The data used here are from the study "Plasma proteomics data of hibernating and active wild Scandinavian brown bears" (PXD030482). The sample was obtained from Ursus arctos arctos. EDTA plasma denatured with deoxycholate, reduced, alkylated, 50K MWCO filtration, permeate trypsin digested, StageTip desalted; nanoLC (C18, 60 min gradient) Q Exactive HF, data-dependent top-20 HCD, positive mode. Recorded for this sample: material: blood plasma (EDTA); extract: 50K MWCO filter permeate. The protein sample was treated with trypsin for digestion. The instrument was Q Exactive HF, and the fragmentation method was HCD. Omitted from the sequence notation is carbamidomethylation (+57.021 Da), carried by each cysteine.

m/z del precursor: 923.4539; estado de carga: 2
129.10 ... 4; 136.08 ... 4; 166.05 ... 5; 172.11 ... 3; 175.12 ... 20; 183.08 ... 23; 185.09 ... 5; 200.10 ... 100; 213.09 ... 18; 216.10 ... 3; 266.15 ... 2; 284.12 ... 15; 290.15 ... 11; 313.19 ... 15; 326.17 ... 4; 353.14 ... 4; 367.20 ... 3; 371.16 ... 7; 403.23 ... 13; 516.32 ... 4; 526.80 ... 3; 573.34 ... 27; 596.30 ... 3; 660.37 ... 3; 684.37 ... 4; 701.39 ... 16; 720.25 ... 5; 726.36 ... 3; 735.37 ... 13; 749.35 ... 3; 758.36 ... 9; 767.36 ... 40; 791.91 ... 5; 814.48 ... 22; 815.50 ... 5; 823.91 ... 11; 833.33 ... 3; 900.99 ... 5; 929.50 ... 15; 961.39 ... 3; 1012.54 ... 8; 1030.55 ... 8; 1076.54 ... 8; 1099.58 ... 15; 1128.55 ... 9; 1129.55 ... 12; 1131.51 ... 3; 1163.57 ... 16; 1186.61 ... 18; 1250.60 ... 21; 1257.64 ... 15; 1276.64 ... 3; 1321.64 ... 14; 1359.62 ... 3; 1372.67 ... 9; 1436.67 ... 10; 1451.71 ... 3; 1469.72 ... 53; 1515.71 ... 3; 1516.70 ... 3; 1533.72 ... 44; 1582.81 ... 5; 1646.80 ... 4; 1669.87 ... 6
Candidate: AQLPDASSM[+15.9949]DLQGLIDR (99%)
Formula: C76H128N22O29S; Calculated mass: 1844.8938 Da; Precursor mass error: -0.3 ppm; Explained intensity: 86%; Order not shown by the fragments: A1-Q2
Annotation:
129.10 ... 4 [n/a]; 136.08 ... 4 [n/a]; 166.05 ... 5 [n/a]; 172.11 ... 3 [a2]; 175.12 ... 20 [y1]; 183.08 ... 23 [b2-NH3]; 185.09 ... 5 [int. PD-CO]; 200.10 ... 100 [b2]; 213.09 ... 18 [int. PD]; 216.10 ... 3 [n/a]; 266.15 ... 2 [n/a]; 284.12 ... 15 [int. PDA]; 290.15 ... 11 [y2]; 313.19 ... 15 [b3]; 326.17 ... 4 [int. LPD]; 353.14 ... 4 [n/a]; 367.20 ... 3 [n/a]; 371.16 ... 7 [int. PDAS]; 403.23 ... 13 [y3]; 516.32 ... 4 [y4]; 526.80 ... 3 [n/a]; 573.34 ... 27 [y5]; 596.30 ... 3 [b6]; 660.37 ... 3 [n/a]; 684.37 ... 4 [y6-NH3]; 701.39 ... 16 [y6]; 720.25 ... 5 [n/a]; 726.36 ... 3 [n/a]; 735.37 ... 13 [y14-CH4SO++]; 749.35 ... 3 [n/a]; 758.36 ... 9 [y14-H2O++]; 767.36 ... 40 [y14++]; 791.91 ... 5 [y15-CH4SO++]; 814.48 ... 22 [y7]; 815.50 ... 5 [n/a]; 823.91 ... 11 [y15++]; 833.33 ... 3 [n/a]; 900.99 ... 5 [n/a]; 929.50 ... 15 [y8]; 961.39 ... 3 [n/a]; 1012.54 ... 8 [y9-CH4SO]; 1030.55 ... 8 [n/a]; 1076.54 ... 8 [y9]; 1099.58 ... 15 [y10-CH4SO]; 1128.55 ... 9 [n/a]; 1129.55 ... 12 [n/a]; 1131.51 ... 3 [n/a]; 1163.57 ... 16 [y10]; 1186.61 ... 18 [y11-CH4SO]; 1250.60 ... 21 [y11]; 1257.64 ... 15 [y12-CH4SO]; 1276.64 ... 3 [n/a]; 1321.64 ... 14 [y12]; 1359.62 ... 3 [n/a]; 1372.67 ... 9 [y13-CH4SO]; 1436.67 ... 10 [y13]; 1451.71 ... 3 [n/a]; 1469.72 ... 53 [y14-CH4SO]; 1515.71 ... 3 [y14-H2O]; 1516.70 ... 3 [y14-NH3]; 1533.72 ... 44 [y14]; 1582.81 ... 5 [y15-CH4SO]; 1646.80 ... 4 [y15]; 1669.87 ... 6 [n/a]